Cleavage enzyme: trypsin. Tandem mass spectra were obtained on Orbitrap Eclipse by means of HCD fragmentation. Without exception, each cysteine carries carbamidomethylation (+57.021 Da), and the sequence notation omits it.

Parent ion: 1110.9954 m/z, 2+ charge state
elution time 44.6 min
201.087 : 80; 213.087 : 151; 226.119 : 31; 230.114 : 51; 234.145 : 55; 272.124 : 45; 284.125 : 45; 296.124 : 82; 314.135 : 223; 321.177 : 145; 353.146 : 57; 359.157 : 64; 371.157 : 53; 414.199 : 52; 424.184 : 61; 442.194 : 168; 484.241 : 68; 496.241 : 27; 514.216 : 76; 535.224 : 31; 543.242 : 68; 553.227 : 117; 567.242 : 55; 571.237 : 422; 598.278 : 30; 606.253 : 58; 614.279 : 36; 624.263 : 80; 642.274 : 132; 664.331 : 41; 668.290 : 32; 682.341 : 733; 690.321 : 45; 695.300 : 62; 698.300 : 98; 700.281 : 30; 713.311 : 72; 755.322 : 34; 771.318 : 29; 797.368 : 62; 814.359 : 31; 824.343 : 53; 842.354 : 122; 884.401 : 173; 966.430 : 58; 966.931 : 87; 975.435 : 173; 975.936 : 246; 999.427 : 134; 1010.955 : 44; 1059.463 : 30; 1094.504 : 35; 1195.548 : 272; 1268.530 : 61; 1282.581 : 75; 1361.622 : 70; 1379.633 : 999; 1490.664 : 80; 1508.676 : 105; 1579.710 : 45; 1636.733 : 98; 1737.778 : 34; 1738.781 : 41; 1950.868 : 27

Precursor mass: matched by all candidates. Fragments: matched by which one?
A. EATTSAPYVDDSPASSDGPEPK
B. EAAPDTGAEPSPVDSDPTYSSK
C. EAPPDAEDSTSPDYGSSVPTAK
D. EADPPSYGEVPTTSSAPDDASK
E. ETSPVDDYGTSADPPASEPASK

EAAPDTGAEPSPVDSDPTYSSK (B). b and y ion matches: 2 for A, 22 for B, 2 for C, 3 for D and 1 for E.

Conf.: 99%
Assignments: 201.087 is b2 | 213.087 is internal-PD | 230.114 is internal-TGA | 234.145 is y2 | 272.124 is b3 | 284.125 is internal-APD | 296.124 is internal-PDT-H2O | 314.135 is internal-PDT | 321.177 is y3 | 359.157 is internal-TGAE | 371.157 is internal-PDTG | 442.194 is internal-PDTGA | 484.241 is y4 | 496.241 is internal-PSPVD | 514.216 is internal-PVDSD | 567.242 is b6-H2O | 571.237 is internal-PDTGAE | 598.278 is y11(2+) | 614.279 is a7 | 624.263 is b7-H2O | 642.274 is b7 | 664.331 is y6-H2O | 682.341 is y6 | 690.321 is y13(2+) | 695.300 is b8-H2O | 713.311 is b8 | 797.368 is y7 | 814.359 is a9 | 824.343 is b9-H2O | 842.354 is b9 | 884.401 is y8 | 966.430 is y19-H2O(2+) | 966.931 is y19-H2O(2+) 13C | 975.435 is y19(2+) | 975.936 is y19(2+) 13C | 999.427 is y9 | 1010.955 is y20(2+) | 1195.548 is y11 | 1282.581 is y12 | 1361.622 is y13-H2O | 1379.633 is y13 | 1490.664 is y14-H2O | 1508.676 is y14 | 1579.710 is y15 | 1636.733 is y16